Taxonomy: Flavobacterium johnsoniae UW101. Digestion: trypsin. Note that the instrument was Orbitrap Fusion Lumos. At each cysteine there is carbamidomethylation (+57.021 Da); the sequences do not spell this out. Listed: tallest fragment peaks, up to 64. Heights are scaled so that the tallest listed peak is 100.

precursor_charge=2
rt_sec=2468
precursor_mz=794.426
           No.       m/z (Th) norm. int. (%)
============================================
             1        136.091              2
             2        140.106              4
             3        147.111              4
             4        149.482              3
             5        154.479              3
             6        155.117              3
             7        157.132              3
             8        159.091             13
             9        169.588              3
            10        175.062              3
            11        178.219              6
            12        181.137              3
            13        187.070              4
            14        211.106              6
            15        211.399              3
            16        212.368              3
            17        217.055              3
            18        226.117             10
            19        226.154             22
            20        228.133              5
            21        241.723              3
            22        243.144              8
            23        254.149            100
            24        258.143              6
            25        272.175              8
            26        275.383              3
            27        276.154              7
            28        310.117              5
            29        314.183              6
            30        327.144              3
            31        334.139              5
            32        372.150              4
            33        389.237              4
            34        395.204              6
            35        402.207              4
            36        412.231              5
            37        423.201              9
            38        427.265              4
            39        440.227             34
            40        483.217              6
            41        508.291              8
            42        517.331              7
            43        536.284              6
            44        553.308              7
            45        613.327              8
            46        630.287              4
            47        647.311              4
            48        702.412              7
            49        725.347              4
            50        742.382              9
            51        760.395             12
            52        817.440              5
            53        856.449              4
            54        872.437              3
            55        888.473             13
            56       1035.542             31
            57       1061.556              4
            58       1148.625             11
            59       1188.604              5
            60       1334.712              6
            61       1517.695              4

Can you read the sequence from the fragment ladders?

Precursor m/z = 794.426, charge = 2+, neutral mass = 1586.837 Da.

y fragments, read from the C-terminus, starting with one water and one proton (19.018):
y1 147.111: +128.093 = K
y2 276.154: +129.043 = E
y3 389.237: +113.083 = L/I
y4 517.331: +128.094 = K
y6 702.412: +185.081 = a gap (could be A + N, or G + Q, in either order)
y7 817.440: +115.028 = D
y8 888.473: +71.033 = A
y9 1035.542: +147.069 = F
y10 1148.625: +113.083 = L/I
y11 1334.712: +186.087 = W
The gap from the last y ion to the whole peptide (MH+) is 253.13, which corresponds to a stretch that the mass alone does not identify

b ions: N-terminus first, starting mass one proton (1.007):
b1 140.106: +139.099 = L/I with the terminal +26.02
b2 254.149: +114.043 = N
b3 440.227: +186.078 = W
b4 553.308: +113.081 = L/I

Partial sequence: [Delta:H(2)C(2)]-LNWLFAD[185.081]KLEK. Any L could be I.

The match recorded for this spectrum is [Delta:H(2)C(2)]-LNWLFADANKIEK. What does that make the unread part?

AN accounts for the 185.081 gap (calc. 185.080).
Calculated mass 1586.846 Da; observed 1586.837 Da.

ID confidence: 85%
Explained peaks: 147.11 y1 | 276.15 y2 | 389.24 y3 | 517.33 y4 | 702.41 y6 | 817.44 y7 | 888.47 y8 | 1035.54 y9 | 1148.63 y10 | 1334.71 y11 | 140.11 b1 | 254.15 b2 | 440.23 b3 | 553.31 b4 | 258.14 y2-H2O | 423.20 b3-NH3 | 536.28 b4-NH3 | 226.15 a2 | 412.23 a3 | 187.07 int AD | 243.14 int NK | 314.18 int ANK | 334.14 int FAD | 372.15 int ADAN | 427.27 int ANKI | 159.09 imm(W)